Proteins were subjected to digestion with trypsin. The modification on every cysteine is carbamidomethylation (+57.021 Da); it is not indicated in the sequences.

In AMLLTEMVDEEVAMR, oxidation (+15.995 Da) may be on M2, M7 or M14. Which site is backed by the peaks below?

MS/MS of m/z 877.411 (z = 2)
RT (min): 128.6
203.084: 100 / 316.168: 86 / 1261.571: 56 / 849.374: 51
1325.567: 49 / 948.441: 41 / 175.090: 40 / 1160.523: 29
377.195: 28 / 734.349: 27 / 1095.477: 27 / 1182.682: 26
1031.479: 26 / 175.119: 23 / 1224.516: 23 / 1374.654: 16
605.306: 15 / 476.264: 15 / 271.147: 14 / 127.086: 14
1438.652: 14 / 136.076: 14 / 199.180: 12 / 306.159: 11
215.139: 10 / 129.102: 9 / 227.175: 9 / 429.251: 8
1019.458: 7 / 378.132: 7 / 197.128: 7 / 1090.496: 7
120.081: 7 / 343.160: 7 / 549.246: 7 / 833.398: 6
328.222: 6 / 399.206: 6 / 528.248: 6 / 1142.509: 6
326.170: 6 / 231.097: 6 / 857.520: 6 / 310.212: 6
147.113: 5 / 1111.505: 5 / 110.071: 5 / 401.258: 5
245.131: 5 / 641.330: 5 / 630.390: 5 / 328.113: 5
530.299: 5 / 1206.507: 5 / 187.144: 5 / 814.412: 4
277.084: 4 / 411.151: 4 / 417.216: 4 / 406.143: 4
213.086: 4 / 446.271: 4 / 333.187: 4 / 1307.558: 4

Placement on M7 fits b2 at 203.084, b3 at 316.168 and y11 at 1325.567; placement on M2 does not. A fit to y3 at 377.195, y7 at 849.374 and y8 at 948.441 is obtained with M7 and not with M14. The position is M7, as in AMLLTEM[Oxidation]VDEEVAMR.

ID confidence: secure
Fragment ions: 175.090 a2, 175.119 y1, 187.144 int LT-CO, 197.128 int LT-H2O, 199.180 int LL-CO, 203.084 b2, 213.086 int TE-H2O, 215.139 int LT, 227.175 int LL, 231.097 int TE, 245.131 int ML, 277.084 int EM[Oxidation], 306.159 y2, 310.212 int LLT-H2O, 316.168 b3, 328.222 int LLT, 377.195 y3, 378.132 int TEM[Oxidation], 401.258 a4, 429.251 b4, 476.264 y4, 530.299 b5, 605.306 y5, 641.330 b6-H2O, 734.349 y6, 849.374 y7, 948.441 y8, 1031.479 y9-CH4SO, 1095.477 y9, 1160.523 y10-CH4SO, 1206.507 y10-H2O, 1224.516 y10, 1261.571 y11-CH4SO, 1307.558 y11-H2O, 1325.567 y11, 1374.654 y12-CH4SO, 1438.652 y12